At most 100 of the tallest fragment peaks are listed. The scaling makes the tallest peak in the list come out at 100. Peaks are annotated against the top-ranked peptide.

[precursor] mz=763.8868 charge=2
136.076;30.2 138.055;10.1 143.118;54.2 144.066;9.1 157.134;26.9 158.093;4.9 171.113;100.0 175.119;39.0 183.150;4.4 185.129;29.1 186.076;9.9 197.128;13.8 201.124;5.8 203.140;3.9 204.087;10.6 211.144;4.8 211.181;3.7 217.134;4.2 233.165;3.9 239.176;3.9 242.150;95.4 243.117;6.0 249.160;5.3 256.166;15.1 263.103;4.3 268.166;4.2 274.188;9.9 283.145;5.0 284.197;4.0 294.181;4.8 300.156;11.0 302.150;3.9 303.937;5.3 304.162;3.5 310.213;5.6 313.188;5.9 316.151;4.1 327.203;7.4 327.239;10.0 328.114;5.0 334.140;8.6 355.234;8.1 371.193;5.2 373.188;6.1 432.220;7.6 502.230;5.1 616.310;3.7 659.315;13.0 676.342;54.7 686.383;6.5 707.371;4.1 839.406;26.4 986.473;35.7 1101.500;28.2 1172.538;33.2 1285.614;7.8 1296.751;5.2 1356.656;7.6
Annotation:
| m/z | ion |
|---|---|
| 175.119 | y1 |
| 304.162 | y2 |
| 432.220 | y4 |
| 676.342 | y6 |
| 839.406 | y7 |
| 986.473 | y8 |
| 1101.500 | y9 |
| 1172.538 | y10 |
| 1285.614 | y11 |
| 1356.656 | y12 |
| 171.113 | b2 |
| 242.150 | b3 |
| 355.234 | b4 |
| 158.093 | y1-NH3 |
| 659.315 | y6-NH3 |
| 143.118 | a2 |
| 327.239 | a4 |
| 157.134 | internal-AL-CO |
| 185.129 | internal-AL |
| 256.166 | internal-ALA |
| 263.103 | internal-DF |
| 284.197 | internal-VAL |
| 300.156 | internal-LAD |
| 302.150 | internal-PFG |
| 334.140 | internal-ADF |
| 371.193 | internal-ALAD |
| 373.188 | internal-PFGA |
| 502.230 | internal-PFGAE |
| 136.076 | Y immonium |
Candidate sequences:
  AVALADFYPFGAER: confident
Modifications: none
Formula: C72H103N17O20
Calculated monoisotopic mass: 1525.7565 Da
Error: +1.6 ppm
Share of listed intensity explained: 79%
Cleavages seen: 10 of 13
Source protein: Sushi, nidogen and EGF-like domain-containing protein 1 (SNED1, F6RXB8)
Neutral mass: 1525.759 Da
Termini: one end was not made by the enzyme
Order taken from the database: A1-V2, P9-F10, G11-A12

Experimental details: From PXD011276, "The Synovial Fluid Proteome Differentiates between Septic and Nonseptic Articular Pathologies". Source organism: Equus caballus. The sample: material: synovial fluid; health: osteochondrosis; extract: ProteoMiner low-abundance protein enrichment, on-bead tryptic digest. The protein sample was treated with trypsin for digestion. Measured on Q Exactive.